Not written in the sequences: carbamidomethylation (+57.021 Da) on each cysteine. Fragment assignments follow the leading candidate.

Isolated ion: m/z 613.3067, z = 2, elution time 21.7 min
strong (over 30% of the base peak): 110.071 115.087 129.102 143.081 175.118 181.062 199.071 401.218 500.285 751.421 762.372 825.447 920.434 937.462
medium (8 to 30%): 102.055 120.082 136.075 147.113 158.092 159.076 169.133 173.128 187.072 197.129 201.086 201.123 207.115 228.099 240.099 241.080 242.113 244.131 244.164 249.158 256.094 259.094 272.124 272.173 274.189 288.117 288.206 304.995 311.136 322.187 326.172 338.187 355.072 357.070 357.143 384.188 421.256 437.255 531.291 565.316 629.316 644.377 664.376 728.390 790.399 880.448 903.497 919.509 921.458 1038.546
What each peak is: 175.118 [y1] | 401.218 [y3] | 500.285 [y4] | 629.316 [y5] | 728.390 [y6] | 825.447 [y7] | 143.081 [b2] | 272.124 [b3] | 158.092 [y1-NH3] | 384.188 [y3-NH3] | 937.462 [y8-NH3] | 115.087 [a2] | 244.131 [a3] | 326.172 [EPV internal] | 102.055 [immonium E]
Peptide candidates:
- AAEEPVEVPER (prob. 0.99)
Mods: none
Calculated monoisotopic mass: 1224.5986 Da
Cleavages seen: 8 of 10
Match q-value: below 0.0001
From protein: Methionine synthase (metH, O33259)
Protein positions: 897-907

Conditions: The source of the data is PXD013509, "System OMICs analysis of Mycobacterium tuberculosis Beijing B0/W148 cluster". In terms of species, the sample is from Mycobacterium tuberculosis. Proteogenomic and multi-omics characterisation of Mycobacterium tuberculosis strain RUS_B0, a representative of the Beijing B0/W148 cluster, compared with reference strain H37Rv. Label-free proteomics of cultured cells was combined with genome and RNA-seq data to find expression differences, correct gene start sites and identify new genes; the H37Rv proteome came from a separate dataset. Sample conditions: material: cells; medium: Middlebrook 7H9 with OADC; extract: whole-cell lysate, in-gel trypsin digest. Digestion: trypsin. Data were collected on Q Exactive.